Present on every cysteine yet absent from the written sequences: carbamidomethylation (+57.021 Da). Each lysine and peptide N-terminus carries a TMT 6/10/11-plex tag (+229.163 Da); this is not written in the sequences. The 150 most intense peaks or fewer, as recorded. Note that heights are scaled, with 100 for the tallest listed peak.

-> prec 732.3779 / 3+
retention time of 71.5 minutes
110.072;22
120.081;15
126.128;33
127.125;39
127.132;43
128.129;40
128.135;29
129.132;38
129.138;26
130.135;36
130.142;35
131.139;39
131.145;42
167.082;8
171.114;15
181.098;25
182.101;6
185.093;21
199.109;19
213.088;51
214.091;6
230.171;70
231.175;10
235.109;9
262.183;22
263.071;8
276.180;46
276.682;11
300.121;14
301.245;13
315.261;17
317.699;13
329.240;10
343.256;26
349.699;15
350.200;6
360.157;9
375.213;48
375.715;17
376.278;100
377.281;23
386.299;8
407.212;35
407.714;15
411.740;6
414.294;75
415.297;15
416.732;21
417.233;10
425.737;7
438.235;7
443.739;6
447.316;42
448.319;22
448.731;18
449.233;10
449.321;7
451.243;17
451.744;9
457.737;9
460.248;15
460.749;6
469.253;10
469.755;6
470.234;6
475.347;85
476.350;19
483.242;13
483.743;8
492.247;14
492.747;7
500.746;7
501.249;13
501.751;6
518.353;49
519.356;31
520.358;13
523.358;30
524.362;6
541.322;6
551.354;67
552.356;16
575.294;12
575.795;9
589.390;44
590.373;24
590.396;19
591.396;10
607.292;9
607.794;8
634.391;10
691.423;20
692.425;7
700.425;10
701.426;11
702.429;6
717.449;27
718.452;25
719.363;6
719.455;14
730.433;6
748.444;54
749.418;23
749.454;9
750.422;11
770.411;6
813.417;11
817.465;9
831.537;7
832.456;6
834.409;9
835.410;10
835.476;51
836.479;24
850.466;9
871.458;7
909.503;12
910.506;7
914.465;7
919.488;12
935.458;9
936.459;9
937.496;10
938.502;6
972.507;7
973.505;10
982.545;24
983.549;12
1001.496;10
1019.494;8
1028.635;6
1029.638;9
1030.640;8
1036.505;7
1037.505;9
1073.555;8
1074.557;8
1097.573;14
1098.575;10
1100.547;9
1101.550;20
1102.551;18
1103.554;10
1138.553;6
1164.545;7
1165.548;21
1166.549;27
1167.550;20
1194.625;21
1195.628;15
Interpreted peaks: y1+ at 376.278, y2+ at 475.347, y3+ at 590.373, y4+ at 691.423, y5+ at 748.444, y6+ at 835.476, y7+ at 982.545, y8+ at 1097.573, y9+ at 1194.625, b1+ at 343.256, b2+ at 414.294, b3+ at 551.354, b3++ at 276.180, b4++ at 349.699, b5+ at 813.417, b5++ at 407.212, b6+ at 914.465, b6++ at 457.737, b7+ at 1001.496, b7++ at 501.249, b9++ at 607.292, y5-H2O+ at 730.433, y6-H2O+ at 817.465, b4-CH4SO+ at 634.391, b5-CH4SO+ at 749.418, b6-CH4SO+ at 850.466, b6-H2O++ at 448.731, b7-CH4SO+ at 937.496, b7-H2O++ at 492.247, a1+ at 315.261, a2+ at 386.299, a3+ at 523.358, a7+ at 973.505, SP-H2O internal at 167.082, SP internal at 185.093, PD internal at 213.088, FS internal at 235.109, M[Oxidation]D internal at 263.071, SPD internal at 300.121, PDF internal at 360.157, immonium H at 110.072, immonium F at 120.081, whole tag at 230.171, reporter at 126.128, reporter at 127.125, reporter at 127.132, reporter at 128.129, reporter at 128.135, reporter at 129.132, reporter at 129.138, reporter at 130.135, reporter at 130.142, reporter at 131.139, reporter at 131.145, PD internal iso1 at 214.091, whole tag iso1 at 231.175, b3++ iso1 at 276.682, b4++ iso1 at 350.200, y1+ iso1 at 377.281, b5++ iso1 at 407.714, b2+ iso1 at 415.297, b6-H2O++ iso1 at 449.233, y2+ iso1 at 476.350, b7-H2O++ iso1 at 492.747, b7++ iso1 at 501.751, a3+ iso1 at 524.362, b3+ iso1 at 552.356, b9++ iso1 at 607.794, y4+ iso1 at 692.425, y5+ iso1 at 749.454, b5-CH4SO+ iso1 at 750.422, y6+ iso1 at 836.479, b7-CH4SO+ iso1 at 938.502, y7+ iso1 at 983.549, y8+ iso1 at 1098.575, y9+ iso1 at 1195.628
Potential peptides:
1) IAHM[Oxidation]DTSPDFSGTDVK, confident
Modified residues: oxidation on M4
Chemical formula: C89[13C]8H153N21[15N]2O32S
Monoisotopic mass: 2194.0982 Da
Bond coverage: 15 of 15
Protein: Peptidase T (pepT, B8G1J0)
Specificity: one end was not made by the enzyme
Residues whose order the peaks leave open: none

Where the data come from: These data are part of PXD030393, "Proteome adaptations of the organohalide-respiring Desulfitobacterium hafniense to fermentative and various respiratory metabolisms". The sample comes from Desulfitobacterium hafniense DCB-2. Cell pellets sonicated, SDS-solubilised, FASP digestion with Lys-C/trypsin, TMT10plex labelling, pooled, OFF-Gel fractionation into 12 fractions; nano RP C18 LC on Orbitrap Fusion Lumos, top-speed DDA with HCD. Conditions of this sample: strain: DCB-2; material: cells; extract: OFF-Gel peptide fraction; fraction: 02. Proteins were digested with trypsin. Spectra were acquired by HCD fragmentation; the instrument was Orbitrap Fusion Lumos.